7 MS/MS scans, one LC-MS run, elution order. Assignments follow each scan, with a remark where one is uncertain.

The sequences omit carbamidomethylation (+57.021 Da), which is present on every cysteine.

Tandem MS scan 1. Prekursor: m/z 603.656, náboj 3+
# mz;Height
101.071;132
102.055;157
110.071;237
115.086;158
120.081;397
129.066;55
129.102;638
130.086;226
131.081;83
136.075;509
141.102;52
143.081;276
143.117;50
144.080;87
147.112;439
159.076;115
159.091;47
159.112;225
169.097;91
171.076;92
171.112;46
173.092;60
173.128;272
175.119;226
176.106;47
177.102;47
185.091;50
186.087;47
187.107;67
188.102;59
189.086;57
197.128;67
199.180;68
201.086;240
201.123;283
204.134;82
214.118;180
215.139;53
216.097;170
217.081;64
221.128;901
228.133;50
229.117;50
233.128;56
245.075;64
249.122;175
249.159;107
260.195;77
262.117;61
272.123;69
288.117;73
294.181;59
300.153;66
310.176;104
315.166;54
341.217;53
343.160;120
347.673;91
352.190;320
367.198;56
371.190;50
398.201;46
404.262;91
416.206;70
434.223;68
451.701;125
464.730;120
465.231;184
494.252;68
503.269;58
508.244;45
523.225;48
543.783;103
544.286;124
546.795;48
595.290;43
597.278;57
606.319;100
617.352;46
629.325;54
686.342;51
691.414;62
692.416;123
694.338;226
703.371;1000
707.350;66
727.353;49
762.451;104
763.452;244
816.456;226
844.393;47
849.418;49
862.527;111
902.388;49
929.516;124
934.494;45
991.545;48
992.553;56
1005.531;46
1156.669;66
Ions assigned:
703.371  b6+
129.102  y1-H2O+
147.112  y1+
120.081  immonium F
352.190  b6++
130.086  y1-NH3+
102.055  immonium E
544.286  b10++
606.319  y5-NH3+
494.252  y9-H2O++
197.128  y3++
217.081  b2+
173.092  b3++
294.181  y2+
503.269  y9++
189.086  a2+
686.342  b6-NH3+
1005.531  y9+
934.494  y8+
Best match: TDKTEKVAVDPETVFK selected as M+2
Confidence in the match: 0.90

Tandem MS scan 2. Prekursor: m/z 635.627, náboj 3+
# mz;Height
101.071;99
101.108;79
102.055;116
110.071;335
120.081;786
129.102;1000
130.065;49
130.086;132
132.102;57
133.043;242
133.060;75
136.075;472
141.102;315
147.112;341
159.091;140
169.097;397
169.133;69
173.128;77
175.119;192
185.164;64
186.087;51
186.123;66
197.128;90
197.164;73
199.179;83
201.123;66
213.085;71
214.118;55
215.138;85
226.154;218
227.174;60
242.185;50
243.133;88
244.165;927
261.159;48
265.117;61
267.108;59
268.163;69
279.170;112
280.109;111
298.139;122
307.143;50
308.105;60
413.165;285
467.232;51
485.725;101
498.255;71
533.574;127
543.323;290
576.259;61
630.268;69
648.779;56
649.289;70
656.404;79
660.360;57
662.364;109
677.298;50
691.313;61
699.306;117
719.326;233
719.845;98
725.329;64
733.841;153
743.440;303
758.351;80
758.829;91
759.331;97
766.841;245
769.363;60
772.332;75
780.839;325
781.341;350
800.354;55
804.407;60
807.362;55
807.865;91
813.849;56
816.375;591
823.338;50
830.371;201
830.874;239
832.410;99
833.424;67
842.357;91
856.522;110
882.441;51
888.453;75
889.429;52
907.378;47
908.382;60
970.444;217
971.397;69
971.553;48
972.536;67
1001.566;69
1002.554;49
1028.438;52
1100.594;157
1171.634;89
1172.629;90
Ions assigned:
120.081  immonium F
136.075  immonium Y
110.071  immonium H
133.043  immonium C(cam)
733.841  b12++
159.091  immonium W
102.055  immonium E
279.170  y2+
101.071  immonium Q
759.331  y12-H2O++ isotope
842.357  y6+
758.829  y12-H2O++
101.108  a1+
725.329  b12-NH3++
576.259  y4+
132.102  y1+
813.849  b13++
648.779  y10-H2O++
1028.438  y7+
823.338  y13-H2O++
242.185  b2+
677.298  y11-H2O++
261.159  y2-H2O+
Best match: KLEYGGQTWHEHCFL
Confidence in the match: 0.70

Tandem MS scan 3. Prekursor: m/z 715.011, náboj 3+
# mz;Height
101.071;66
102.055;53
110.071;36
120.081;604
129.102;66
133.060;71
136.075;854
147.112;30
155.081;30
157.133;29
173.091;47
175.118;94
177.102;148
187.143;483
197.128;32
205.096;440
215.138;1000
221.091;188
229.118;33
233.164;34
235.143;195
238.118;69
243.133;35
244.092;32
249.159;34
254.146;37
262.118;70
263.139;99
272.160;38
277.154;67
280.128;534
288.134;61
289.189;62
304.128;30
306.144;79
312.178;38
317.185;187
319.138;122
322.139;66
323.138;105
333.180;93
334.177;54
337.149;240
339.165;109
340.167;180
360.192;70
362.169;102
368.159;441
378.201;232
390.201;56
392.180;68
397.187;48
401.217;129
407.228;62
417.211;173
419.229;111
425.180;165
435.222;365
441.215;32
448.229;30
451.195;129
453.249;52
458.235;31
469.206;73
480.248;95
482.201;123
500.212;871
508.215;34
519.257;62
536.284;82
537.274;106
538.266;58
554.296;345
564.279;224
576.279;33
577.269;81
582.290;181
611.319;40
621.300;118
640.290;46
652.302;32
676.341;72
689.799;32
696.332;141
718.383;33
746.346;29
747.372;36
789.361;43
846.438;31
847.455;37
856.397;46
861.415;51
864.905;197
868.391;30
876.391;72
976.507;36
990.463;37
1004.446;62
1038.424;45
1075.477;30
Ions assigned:
136.075  immonium Y
120.081  immonium F
235.143  a2+
263.139  b2+
175.118  y1+
876.391  y8+
392.180  b3+
1004.446  y10+
102.055  immonium E
789.361  y7+
312.178  y2+
990.463  y19++
110.071  immonium H
441.215  y3+
689.799  y14++
1075.477  y11+
746.346  y15++
Best match: YVELFLN[Deamidated]STAGASGGAYEHR
Confidence in the match: 0.65

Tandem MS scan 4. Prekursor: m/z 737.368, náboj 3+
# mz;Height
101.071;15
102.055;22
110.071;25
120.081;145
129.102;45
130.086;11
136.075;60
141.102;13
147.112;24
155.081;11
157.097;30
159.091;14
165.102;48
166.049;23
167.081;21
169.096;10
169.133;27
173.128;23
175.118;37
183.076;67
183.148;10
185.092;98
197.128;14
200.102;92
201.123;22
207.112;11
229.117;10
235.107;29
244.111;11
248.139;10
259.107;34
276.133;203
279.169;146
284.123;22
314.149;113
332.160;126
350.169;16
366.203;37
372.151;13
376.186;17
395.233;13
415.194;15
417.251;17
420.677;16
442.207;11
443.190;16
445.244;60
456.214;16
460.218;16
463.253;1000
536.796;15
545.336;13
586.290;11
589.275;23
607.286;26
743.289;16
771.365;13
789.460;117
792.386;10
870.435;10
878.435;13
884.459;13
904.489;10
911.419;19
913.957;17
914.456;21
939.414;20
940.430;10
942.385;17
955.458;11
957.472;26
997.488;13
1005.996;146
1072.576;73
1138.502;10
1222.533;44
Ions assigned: nothing assigned
Best match: unidentified

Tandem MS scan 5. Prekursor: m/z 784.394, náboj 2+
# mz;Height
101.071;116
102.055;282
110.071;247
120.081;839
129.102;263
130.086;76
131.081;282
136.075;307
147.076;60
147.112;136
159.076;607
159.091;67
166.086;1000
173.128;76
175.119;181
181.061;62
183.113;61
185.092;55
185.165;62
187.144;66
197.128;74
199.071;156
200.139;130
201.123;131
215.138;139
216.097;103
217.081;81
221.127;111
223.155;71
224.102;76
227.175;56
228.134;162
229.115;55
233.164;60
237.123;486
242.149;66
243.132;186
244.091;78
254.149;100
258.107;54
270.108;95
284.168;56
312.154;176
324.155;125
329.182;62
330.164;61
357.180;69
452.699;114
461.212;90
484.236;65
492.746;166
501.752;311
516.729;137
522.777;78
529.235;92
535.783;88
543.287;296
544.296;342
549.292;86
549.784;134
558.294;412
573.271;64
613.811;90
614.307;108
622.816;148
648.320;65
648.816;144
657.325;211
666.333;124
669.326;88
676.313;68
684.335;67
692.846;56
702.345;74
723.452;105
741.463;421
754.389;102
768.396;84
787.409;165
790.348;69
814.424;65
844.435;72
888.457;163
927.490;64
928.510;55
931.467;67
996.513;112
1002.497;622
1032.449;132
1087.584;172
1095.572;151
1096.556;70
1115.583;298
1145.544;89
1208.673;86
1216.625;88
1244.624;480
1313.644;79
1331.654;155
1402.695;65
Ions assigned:
166.086  y1+
120.081  immonium F
1002.497  b9+
159.076  b2+
237.123  y2+
1244.624  b11+
558.294  b10++
501.752  b9++
1115.583  b10+
543.287  b5+
131.081  a2+
102.055  immonium E
657.325  b12-H2O++
243.132  int LE
312.154  int LES-H2O
1087.584  a10+
492.746  b9-H2O++
787.409  b7+
888.457  b8+
228.134  int NL
199.071  int ES-H2O
1331.654  b12+
622.816  b11++
648.816  y11++
215.138  int LE-CO
549.784  b10-NH3++
201.123  int SL
200.139  int NL-CO
324.155  y3+
666.333  b12++
614.307  b11-NH3++
216.097  int TN
254.149  b3-H2O+
613.811  b11-H2O++
1216.625  a11+
549.292  b10-H2O++
217.081  int ES
1313.644  b12-H2O+
173.128  int SL-CO
702.345  int PFTNLE
1402.695  b13+
329.182  int TNL
183.113  int SL-H2O
330.164  int LES
692.846  b13-H2O++
229.115  int LD
Best match: ASLDRPFTNLESAF
Confidence in the match: 0.99

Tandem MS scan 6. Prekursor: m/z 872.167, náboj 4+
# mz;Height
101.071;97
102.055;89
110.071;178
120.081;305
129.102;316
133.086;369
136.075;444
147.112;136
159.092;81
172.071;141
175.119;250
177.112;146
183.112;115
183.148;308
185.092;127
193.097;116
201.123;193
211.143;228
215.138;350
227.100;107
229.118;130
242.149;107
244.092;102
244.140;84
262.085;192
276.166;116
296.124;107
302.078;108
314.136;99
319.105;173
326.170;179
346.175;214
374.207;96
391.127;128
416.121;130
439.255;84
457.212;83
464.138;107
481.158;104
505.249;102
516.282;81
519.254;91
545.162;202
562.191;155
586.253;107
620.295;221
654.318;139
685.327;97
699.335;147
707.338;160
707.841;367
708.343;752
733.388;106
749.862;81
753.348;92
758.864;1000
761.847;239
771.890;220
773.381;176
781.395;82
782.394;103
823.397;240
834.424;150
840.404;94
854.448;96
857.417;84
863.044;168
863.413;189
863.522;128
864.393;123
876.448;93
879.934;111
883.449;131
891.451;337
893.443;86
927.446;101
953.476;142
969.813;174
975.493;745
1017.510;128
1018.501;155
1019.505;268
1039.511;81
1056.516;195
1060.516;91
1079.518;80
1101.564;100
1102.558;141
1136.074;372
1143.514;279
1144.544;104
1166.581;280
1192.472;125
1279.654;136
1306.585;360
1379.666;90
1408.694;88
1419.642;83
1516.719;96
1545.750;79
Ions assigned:
975.493  y25+++
1136.074  y19++
891.451  y8+
120.081  immonium F
1166.581  y10+
1019.505  y9+
175.119  y1+
620.295  y5+
545.162  b5-NH3+
1056.516  y27+++
110.071  immonium H
773.381  y13++
319.105  b3+
1018.501  y26+++
562.191  b5+
834.424  y7+
172.071  b2+
654.318  int PAENNK
1279.654  y11+
416.121  b4-NH3+
391.127  int M[Oxidation]NE
276.166  y2+
302.078  b3-NH3+
733.388  y6+
101.071  immonium Q
876.448  y22+++
519.254  y4+
102.055  immonium E
1408.694  y12+
159.092  immonium W
1545.750  y13+
Best match: GNM[Oxidation]NEPAENNKPELTWVHEIFQGTLTNETR
Confidence in the match: 0.99

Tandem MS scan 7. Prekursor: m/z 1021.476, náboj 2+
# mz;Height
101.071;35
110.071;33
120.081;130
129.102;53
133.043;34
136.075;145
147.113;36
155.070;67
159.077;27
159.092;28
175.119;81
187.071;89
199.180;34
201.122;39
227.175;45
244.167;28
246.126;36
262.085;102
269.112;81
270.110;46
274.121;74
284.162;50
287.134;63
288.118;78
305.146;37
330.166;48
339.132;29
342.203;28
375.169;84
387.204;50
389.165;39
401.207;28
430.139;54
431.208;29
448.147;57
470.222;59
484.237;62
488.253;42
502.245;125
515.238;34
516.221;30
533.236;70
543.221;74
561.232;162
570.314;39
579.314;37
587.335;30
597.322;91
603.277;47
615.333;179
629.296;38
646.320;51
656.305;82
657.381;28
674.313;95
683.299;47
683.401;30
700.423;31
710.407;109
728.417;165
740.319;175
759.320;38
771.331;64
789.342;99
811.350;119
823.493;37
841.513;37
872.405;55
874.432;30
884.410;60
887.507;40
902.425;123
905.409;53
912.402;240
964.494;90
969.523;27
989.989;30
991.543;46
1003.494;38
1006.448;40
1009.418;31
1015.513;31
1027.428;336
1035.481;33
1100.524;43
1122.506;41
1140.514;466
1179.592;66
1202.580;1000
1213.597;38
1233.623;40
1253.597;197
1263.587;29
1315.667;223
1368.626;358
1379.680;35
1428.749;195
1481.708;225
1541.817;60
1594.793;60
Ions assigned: nothing assigned
Best match: none found

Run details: Sampled organism(s): Homo sapiens. The study asks how oncogenic NRAS Q61 mutants are stabilised in melanoma and identifies CK1δ and the deubiquitinase USP46 as regulators. Tandem affinity purification coupled to mass spectrometry was used to find interactors of FLAG-S-tagged NRAS Q61R and USP46, compared with an empty vector control, in melanoma cells. The sample: material: cells; treatment: bait: FLAG-S-USP46; extract: tandem affinity purification (anti-FLAG then S-protein). The enzyme used for digestion was trypsin. Acquired on Q Exactive with HCD.